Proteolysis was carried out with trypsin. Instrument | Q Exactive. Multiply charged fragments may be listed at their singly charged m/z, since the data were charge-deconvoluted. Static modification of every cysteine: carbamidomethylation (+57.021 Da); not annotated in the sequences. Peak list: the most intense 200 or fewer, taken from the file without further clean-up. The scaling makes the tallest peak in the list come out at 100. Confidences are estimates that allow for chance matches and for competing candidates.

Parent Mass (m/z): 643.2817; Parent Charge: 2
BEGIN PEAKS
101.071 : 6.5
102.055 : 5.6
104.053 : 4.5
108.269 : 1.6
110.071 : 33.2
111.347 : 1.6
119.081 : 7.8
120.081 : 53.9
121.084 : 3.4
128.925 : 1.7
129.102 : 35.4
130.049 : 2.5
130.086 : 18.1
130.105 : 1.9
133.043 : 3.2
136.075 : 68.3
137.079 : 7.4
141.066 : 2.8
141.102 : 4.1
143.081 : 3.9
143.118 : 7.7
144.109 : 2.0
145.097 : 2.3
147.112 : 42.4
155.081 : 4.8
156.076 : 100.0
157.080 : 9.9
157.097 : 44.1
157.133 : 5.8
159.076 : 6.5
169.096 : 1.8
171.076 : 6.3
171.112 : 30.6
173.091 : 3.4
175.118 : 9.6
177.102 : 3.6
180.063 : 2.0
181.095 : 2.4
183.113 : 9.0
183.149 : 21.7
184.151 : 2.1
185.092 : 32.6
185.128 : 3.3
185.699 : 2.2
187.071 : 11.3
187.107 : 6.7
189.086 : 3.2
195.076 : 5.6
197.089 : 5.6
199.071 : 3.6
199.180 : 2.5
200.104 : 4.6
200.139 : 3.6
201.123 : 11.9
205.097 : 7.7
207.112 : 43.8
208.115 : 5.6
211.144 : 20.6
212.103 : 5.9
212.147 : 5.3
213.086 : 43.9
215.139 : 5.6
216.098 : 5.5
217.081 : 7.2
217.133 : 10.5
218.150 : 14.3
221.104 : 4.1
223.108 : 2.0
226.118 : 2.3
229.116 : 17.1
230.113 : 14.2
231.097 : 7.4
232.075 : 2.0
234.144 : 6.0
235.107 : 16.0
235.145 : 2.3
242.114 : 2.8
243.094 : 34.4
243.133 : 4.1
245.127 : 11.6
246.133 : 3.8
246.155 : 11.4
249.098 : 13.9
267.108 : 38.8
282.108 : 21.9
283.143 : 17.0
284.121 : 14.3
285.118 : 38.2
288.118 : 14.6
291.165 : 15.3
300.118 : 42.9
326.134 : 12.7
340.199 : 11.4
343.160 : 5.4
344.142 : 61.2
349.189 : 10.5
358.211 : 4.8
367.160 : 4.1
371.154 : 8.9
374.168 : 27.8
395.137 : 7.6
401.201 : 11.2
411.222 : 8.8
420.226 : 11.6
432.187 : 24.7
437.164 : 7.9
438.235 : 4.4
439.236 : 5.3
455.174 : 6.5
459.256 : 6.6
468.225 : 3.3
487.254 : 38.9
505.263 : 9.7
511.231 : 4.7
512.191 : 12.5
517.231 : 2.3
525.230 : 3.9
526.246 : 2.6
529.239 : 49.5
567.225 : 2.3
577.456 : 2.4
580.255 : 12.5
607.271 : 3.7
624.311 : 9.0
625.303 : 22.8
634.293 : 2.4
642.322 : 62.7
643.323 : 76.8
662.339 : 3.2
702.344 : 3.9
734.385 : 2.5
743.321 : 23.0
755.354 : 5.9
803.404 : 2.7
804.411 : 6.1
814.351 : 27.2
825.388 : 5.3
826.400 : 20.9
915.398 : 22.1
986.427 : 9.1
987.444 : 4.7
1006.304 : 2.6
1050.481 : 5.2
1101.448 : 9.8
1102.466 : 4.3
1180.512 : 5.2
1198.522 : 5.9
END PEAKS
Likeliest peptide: SPDATAYCAMAK (confidence 99%)
Precursor error: +0.8 ppm; Intensity explained: 27%; Backbone bonds with an ion: 11 of 11; Measured neutral mass: 1284.549 Da; Residues whose order the peaks leave open: none
Fragment ions:
M immonium: 104.053
y1-H2O: 129.102
y1-NH3: 130.086
y1-H2O iso1: 130.105
C(cam) immonium: 133.043
Y immonium: 136.075
Y immonium iso1: 137.079
y1: 147.112
a2: 157.097
b2: 185.092
y2-H2O: 200.139
y2-NH3: 201.123
y2: 218.150
b3-H2O: 282.108
int. PDA: 284.121
int. DAT: 288.118
b3: 300.118
a4: 343.160
y3: 349.189
b4: 371.154
int. AYC: 395.137
y4: 420.226
b6-H2O: 525.230
y5: 580.255
y6: 743.321
y7: 814.351
y8: 915.398
y11-H2O: 1180.512
y11: 1198.522